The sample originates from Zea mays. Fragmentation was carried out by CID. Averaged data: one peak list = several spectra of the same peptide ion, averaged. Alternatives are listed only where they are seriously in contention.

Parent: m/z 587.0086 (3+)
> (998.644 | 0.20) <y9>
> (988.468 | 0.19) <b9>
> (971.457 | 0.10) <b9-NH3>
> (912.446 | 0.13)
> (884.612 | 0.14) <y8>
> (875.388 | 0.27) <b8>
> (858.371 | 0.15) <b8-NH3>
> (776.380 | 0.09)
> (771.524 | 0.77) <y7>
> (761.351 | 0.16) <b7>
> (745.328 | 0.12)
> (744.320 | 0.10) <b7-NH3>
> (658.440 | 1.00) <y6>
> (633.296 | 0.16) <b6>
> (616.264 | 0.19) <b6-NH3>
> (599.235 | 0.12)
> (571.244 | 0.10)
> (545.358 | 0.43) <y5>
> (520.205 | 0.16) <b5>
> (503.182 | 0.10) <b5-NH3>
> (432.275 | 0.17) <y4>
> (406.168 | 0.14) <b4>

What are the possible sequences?
SGNFNLQNLLILTAIK - 99%

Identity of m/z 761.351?
The ion b7 accounts for m/z 761.351: the first 7 residues (SGNFNLQ), charge 1+.